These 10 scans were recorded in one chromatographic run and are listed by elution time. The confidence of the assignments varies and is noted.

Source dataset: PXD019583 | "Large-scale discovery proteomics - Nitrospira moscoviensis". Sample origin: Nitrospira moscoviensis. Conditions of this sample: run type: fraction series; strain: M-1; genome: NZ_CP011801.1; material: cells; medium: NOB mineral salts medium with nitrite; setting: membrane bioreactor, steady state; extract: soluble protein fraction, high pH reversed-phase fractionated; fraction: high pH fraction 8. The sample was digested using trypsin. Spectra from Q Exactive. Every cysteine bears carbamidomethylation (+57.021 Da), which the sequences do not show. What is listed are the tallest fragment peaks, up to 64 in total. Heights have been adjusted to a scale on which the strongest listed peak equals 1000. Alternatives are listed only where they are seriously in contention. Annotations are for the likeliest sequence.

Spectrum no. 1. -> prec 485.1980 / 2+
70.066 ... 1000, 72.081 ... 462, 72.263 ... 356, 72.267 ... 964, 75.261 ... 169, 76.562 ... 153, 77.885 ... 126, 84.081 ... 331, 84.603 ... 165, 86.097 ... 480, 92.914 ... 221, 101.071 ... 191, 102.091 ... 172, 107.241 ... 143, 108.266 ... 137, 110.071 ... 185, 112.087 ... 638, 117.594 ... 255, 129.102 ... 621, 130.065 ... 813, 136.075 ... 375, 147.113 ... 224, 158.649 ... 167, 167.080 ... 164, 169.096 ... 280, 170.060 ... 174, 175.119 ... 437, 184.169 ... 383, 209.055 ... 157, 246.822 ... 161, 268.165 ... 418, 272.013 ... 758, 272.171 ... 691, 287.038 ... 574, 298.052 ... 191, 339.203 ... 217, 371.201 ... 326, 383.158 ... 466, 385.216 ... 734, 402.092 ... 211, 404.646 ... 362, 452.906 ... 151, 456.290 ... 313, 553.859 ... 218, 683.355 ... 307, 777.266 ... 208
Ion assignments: nothing assigned
Peptide matches: not identified

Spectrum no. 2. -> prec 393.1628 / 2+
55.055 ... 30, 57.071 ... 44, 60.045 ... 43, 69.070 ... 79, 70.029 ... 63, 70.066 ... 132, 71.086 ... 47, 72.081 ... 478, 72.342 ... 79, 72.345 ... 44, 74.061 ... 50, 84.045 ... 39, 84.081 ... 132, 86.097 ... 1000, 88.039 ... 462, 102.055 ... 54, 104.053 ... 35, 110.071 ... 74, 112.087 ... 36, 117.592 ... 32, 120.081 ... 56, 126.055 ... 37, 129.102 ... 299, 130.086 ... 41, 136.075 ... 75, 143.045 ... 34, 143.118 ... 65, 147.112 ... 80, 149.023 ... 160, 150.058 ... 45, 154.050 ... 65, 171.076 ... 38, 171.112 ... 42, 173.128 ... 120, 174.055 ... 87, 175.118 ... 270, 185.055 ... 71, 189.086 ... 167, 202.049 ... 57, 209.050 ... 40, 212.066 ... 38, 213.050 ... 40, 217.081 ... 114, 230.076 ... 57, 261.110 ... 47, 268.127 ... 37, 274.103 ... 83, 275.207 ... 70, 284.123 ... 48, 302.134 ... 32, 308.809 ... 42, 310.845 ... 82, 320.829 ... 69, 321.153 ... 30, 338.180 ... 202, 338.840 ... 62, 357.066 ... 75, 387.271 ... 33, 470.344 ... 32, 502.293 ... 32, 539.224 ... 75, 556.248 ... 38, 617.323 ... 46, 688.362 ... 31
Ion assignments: nothing assigned
Peptide matches: not identified

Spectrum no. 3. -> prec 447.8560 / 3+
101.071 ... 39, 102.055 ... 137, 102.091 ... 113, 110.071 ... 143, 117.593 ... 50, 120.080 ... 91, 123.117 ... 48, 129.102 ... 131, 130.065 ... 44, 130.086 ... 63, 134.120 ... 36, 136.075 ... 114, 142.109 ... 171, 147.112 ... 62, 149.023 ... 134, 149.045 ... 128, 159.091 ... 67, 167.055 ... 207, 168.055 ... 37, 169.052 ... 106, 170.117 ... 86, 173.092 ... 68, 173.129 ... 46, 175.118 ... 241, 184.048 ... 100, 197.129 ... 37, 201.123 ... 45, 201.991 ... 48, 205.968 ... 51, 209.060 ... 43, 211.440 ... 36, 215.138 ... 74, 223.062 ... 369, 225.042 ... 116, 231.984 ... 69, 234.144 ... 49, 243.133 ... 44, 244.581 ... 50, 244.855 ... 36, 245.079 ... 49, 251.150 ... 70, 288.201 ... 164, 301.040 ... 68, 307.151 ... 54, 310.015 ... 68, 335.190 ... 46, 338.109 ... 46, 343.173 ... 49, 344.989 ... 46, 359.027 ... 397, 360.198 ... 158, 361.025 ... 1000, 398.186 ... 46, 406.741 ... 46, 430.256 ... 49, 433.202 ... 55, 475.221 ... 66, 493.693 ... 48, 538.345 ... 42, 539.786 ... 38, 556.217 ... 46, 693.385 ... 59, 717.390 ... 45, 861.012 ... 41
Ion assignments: nothing assigned
Peptide matches: unknown

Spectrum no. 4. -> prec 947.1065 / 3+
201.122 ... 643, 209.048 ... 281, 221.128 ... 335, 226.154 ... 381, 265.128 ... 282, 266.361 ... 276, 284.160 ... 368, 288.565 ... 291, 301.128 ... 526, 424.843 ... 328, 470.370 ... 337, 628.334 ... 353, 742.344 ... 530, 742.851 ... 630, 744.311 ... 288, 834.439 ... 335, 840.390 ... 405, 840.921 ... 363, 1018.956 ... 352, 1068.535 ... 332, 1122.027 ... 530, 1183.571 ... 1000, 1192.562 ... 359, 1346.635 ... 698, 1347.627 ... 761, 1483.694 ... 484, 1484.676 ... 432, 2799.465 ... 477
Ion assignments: nothing assigned
Peptide matches: not identified

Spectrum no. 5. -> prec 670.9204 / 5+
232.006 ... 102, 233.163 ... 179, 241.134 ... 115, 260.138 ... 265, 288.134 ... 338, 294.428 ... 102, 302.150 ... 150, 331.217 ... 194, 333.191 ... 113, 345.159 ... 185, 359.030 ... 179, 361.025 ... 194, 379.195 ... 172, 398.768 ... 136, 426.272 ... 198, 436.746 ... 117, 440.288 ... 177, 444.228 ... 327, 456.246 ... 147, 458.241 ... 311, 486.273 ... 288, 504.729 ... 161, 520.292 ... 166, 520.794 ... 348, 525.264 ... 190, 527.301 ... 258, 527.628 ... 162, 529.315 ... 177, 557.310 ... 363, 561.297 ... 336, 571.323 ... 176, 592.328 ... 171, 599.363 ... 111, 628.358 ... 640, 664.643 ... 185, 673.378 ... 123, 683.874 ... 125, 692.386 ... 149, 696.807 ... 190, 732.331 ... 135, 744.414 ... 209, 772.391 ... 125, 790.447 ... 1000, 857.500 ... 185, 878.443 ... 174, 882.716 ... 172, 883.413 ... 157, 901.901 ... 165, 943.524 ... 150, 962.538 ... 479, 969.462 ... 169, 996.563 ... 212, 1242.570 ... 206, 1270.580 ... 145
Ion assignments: nothing assigned
Peptide matches: none found

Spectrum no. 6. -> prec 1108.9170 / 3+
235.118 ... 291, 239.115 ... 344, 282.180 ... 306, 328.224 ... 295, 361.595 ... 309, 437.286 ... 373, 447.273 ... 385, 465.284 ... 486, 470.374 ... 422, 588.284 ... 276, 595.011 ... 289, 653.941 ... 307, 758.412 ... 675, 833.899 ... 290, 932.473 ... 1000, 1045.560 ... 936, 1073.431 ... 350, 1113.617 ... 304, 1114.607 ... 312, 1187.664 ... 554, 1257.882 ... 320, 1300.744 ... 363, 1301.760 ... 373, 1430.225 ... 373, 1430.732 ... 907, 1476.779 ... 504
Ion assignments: nothing assigned
Peptide matches: no confident match

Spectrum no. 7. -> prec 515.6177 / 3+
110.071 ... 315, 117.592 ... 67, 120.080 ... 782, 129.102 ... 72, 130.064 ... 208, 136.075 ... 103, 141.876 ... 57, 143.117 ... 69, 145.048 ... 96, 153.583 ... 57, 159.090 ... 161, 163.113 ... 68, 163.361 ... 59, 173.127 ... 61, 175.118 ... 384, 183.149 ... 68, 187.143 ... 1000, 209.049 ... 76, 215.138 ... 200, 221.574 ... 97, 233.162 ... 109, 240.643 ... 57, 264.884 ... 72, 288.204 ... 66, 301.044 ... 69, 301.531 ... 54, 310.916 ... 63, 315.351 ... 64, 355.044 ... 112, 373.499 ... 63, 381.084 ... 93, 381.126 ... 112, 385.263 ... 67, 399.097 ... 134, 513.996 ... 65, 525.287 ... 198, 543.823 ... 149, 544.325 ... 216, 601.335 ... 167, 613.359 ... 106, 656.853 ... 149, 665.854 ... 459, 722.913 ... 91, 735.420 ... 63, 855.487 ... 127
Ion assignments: nothing assigned
Peptide matches: not identified

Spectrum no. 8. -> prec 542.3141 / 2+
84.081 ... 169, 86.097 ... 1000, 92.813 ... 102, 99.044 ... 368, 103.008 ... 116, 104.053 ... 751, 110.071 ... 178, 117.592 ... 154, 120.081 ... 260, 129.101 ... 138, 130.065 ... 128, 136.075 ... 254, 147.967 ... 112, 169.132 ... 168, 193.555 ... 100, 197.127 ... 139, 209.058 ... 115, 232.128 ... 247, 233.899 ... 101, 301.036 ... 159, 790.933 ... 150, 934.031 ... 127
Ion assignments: nothing assigned
Peptide matches: no reliable match

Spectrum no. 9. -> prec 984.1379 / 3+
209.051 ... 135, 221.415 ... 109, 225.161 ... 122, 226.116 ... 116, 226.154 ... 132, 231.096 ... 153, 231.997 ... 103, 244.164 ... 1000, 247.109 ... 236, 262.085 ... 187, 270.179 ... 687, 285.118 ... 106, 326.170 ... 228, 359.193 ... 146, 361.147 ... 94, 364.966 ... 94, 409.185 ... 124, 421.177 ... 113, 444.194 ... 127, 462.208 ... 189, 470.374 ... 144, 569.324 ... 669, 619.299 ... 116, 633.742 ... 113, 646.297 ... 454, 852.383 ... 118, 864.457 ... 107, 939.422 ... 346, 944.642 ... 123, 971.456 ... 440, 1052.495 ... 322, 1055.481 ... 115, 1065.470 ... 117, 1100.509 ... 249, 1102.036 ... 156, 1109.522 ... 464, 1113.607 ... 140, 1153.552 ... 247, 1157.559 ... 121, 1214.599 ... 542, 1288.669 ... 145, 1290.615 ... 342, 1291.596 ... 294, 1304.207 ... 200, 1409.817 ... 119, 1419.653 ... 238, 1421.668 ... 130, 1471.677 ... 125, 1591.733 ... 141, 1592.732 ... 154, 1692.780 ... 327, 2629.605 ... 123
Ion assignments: nothing assigned
Peptide matches: not identified

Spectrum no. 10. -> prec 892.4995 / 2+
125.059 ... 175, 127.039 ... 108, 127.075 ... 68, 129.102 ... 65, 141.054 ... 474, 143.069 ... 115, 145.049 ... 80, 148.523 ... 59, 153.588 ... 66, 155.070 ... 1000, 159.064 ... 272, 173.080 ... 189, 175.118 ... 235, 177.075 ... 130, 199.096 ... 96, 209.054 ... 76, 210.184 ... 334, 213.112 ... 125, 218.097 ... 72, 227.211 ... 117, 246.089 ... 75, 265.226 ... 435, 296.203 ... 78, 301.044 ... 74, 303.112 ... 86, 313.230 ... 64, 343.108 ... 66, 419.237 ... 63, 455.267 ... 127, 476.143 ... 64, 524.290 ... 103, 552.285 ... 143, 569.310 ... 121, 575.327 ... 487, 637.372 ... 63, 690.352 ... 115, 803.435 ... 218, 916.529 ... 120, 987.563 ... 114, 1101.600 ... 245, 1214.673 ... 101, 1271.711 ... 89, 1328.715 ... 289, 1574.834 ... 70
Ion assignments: nothing assigned
Peptide matches: unassigned